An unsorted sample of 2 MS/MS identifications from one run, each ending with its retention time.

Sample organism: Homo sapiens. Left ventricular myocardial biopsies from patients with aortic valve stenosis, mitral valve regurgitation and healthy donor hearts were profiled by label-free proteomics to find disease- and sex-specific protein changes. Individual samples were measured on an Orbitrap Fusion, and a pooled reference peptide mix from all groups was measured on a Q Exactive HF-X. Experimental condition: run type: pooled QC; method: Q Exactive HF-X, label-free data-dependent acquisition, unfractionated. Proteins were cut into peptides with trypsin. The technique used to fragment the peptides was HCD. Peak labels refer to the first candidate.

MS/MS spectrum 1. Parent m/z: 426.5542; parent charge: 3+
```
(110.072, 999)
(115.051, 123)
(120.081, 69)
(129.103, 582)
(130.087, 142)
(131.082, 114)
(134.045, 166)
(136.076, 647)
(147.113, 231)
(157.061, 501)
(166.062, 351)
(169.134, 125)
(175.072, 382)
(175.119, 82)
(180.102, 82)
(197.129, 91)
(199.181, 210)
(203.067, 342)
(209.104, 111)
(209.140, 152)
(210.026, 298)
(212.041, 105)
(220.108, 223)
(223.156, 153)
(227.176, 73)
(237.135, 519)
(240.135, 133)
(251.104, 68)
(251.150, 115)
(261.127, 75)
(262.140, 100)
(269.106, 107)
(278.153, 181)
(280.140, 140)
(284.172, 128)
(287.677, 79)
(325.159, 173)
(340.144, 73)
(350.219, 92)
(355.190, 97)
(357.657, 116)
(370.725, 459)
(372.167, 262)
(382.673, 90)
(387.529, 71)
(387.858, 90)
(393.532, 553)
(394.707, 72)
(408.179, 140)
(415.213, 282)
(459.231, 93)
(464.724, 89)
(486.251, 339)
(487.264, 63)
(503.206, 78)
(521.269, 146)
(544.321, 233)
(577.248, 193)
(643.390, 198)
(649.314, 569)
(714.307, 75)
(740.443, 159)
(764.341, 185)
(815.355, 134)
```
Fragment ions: 110.072 is H immonium | 134.045 is y1+ | 209.140 is a2+ | 237.135 is b2+ | 262.140 is y2+ | 350.219 is b3+ | 357.657 is y6++ | 393.532 is y10+++ | 408.179 is y7++ | 464.724 is y8++ | 521.269 is y9++ | 577.248 is y5+ | 714.307 is y6+ | 815.355 is y7+
Possible sequences:
- VHIITHGEEKD, 99%
tR = 63.5 min

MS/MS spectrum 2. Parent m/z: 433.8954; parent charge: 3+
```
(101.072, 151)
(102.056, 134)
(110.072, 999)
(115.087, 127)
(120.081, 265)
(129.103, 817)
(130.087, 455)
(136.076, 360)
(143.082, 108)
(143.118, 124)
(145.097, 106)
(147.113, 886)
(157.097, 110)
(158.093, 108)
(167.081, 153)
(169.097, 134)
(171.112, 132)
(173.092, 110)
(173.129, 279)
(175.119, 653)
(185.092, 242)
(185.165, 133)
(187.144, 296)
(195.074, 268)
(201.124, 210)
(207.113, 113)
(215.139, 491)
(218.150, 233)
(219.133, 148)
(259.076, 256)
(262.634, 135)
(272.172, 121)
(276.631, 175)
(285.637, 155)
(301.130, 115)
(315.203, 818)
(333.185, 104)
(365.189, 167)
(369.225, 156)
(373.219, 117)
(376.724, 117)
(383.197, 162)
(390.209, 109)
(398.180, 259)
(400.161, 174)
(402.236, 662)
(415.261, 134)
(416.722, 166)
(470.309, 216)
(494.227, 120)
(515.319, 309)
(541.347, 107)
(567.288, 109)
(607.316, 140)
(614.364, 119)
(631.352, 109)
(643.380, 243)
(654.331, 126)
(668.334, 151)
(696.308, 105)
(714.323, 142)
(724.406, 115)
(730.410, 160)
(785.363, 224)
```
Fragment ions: 110.072 is H immonium | 129.103 is y1-H2O+ | 130.087 is y1-NH3+ | 136.076 is Y immonium | 145.097 is internal AT-CO | 147.113 is y1+ | 157.097 is internal SP-CO | 167.081 is internal SP-H2O | 169.097 is internal PA | 173.092 is internal AT | 185.092 is internal SP | 201.124 is y2-NH3+ | 218.150 is y2+ | 276.631 is b5-H2O++ | 285.637 is b5++ | 301.130 is internal YH | 315.203 is y3+ | 398.180 is b3+ | 402.236 is y4+ | 515.319 is y5+ | 643.380 is y7+ | 696.308 is b7-H2O+ | 714.323 is b7+ | 730.410 is y8+ | 785.363 is b8+
Possible sequences:
- PYHATSGALSPAK, 99%
tR = 22.5 min